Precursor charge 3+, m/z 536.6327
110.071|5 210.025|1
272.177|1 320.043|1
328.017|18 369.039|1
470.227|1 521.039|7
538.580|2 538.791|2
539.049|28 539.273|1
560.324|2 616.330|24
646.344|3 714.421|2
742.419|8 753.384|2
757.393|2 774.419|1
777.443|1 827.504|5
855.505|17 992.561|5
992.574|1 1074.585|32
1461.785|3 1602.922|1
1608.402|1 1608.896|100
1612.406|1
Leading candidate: QLRGSSLLHPSDVAK (good)
Theoretical neutral mass: 1606.8791 Da
Mass error: -1.8 ppm
Intensity explained: 27%
Bonds covered: 5 of 14
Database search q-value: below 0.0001
Species: Pseudomonas fluorescens
Peak identities: 110.071 = imm. H; 470.227 = int PSDVA; 616.330 = y6; 646.344 = b12^2+; 714.421 = a7; 742.419 = b7; 753.384 = y7; 827.504 = a8; 855.505 = b8; 992.561 = b9; 1461.785 = b14

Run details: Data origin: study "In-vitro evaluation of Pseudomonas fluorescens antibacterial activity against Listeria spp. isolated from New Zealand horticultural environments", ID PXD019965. The biological source of the sample is Pseudomonas fluorescens. Cultures grown 24 h in BHI broth, pelleted; whole-cell lysates urea-denatured, cysteines alkylated with iodoacetamide, trypsin digested; nanoLC-MS/MS on TripleTOF 6600 with information-dependent acquisition, ProteinPilot search against UniProt P. fluorescens. Sample conditions: material: cells; medium: BHI broth; time: 24 h growth; extract: whole-cell lysate, tryptic digest. The digest was prepared with trypsin. The mass spectrometer was TripleTOF 6600.